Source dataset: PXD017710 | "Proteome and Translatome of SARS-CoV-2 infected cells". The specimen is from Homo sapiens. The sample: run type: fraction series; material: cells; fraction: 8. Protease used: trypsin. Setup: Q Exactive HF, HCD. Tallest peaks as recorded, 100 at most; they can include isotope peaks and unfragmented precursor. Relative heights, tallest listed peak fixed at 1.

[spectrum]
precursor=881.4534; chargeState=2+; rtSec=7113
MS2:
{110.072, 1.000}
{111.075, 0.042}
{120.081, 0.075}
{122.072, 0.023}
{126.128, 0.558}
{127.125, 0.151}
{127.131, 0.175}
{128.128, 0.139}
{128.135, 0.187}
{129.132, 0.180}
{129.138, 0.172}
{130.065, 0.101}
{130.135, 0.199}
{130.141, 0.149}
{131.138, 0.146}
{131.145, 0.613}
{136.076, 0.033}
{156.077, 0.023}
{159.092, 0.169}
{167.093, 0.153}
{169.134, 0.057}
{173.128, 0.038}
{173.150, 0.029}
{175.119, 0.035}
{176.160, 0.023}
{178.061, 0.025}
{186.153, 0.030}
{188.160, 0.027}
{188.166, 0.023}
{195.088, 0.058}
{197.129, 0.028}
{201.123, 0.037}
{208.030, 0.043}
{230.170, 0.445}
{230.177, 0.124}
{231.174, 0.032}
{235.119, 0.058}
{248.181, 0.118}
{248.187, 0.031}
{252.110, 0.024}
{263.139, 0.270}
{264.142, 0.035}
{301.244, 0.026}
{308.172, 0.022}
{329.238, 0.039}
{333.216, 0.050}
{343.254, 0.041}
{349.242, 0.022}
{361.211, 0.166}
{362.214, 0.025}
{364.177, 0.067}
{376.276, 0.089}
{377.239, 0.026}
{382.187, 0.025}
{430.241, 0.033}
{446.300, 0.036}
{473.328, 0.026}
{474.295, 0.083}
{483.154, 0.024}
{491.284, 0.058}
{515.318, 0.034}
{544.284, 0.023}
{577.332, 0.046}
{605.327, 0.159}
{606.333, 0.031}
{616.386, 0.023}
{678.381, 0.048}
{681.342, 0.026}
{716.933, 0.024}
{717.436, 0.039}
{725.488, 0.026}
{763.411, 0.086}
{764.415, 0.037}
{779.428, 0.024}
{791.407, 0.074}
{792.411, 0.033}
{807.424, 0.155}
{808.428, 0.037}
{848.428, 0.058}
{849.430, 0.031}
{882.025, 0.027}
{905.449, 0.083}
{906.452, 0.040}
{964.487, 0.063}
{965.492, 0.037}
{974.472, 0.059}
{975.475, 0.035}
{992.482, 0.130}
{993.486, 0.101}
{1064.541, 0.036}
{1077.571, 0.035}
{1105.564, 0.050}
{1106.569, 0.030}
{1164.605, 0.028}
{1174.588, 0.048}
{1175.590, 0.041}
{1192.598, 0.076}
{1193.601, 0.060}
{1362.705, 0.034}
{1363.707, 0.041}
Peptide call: [+229.1629]-FNNWGGSLSLGHPF
Estimated probability: 0.99
Modifications: a TMT 6/10/11-plex tag on the N-terminus
Calculated mass: 1760.8837 Da
Error: +4.8 ppm
Intensity explained: 77%
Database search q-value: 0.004
Protein's organism: Homo sapiens
Order not shown by the fragments: L10-G11, P13-F14
Identified fragments:
110.072  H immonium
111.075  H immonium 13C
120.081  F immonium
126.128  reporter ion
127.125  reporter ion
127.131  reporter ion
128.128  reporter ion
128.135  reporter ion
129.132  reporter ion
129.138  reporter ion
130.135  reporter ion
130.141  reporter ion
131.138  reporter ion
131.145  reporter ion
159.092  W immonium
167.093  internal-GH-CO
173.128  internal-SL-CO
195.088  internal-GH
201.123  internal-SL
230.170  intact tag
231.174  intact tag 13C
235.119  internal-HP
263.139  y2
264.142  y2 13C
308.172  internal-LGH
349.242  a1
377.239  b1
382.187  y3-H2O
491.284  b2
577.332  a3
605.327  b3
606.333  b3 13C
763.411  a4
764.415  a4 13C
791.407  b4
792.411  b4 13C
848.428  b5
849.430  b5 13C
905.449  b6
906.452  b6 13C
964.487  a7
965.492  a7 13C
974.472  b7-H2O
975.475  b7-H2O 13C
992.482  b7
993.486  b7 13C
1077.571  a8
1105.564  b8
1106.569  b8 13C
1164.605  a9
1174.588  b9-H2O
1175.590  b9-H2O 13C
1192.598  b9
1193.601  b9 13C
1362.705  b11
1363.707  b11 13C